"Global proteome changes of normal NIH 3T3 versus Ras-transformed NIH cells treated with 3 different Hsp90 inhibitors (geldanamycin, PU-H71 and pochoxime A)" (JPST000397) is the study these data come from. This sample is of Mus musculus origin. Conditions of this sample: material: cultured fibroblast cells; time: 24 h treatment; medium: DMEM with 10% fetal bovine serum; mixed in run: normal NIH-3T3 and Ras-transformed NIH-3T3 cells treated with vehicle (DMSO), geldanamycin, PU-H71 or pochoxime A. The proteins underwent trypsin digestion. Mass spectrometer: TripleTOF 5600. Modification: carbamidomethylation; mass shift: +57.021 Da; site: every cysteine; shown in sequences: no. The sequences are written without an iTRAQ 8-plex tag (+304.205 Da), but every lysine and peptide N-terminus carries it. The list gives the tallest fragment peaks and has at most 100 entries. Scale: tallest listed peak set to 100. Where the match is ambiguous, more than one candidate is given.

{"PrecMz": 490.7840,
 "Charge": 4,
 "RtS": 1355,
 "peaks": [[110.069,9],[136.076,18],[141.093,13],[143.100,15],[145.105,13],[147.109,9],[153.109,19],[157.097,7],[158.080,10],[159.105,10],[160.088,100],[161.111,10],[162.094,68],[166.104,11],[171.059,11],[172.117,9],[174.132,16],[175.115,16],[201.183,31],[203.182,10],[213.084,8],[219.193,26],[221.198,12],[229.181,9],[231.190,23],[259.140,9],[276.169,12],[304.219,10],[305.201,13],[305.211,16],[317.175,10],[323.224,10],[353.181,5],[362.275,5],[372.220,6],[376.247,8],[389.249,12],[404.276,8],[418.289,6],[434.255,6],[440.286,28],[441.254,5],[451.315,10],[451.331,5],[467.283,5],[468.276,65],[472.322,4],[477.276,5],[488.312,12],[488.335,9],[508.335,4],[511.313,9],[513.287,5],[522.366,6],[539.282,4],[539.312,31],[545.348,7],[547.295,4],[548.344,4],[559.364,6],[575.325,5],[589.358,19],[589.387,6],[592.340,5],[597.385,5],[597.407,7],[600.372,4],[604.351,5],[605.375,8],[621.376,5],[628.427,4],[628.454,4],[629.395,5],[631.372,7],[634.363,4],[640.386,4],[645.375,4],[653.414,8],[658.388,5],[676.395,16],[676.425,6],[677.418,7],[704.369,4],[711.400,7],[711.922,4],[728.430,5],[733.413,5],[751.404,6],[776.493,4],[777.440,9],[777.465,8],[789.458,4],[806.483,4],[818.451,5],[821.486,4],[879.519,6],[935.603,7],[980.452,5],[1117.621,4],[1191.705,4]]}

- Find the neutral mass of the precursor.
  1959.107 Da, calculated as (m/z − 1.00728) × 4.

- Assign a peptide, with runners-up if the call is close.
  YAPDKTSTVLTR - 0.99

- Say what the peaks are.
  immonium Y (136.076), y2-NH3 (259.140), y2 (276.169), intact tag (305.211), y3-NH3 (372.220), y3 (389.249), a1 (440.286), b1 (468.276), y4 (488.312), a2 (511.313), b2 (539.312), y5 (589.358), b5++ (592.340), y8++ (605.375), b6-NH3++ (634.363), y6-H2O (658.388), y6 (676.395), b4 (751.404), y7 (777.440)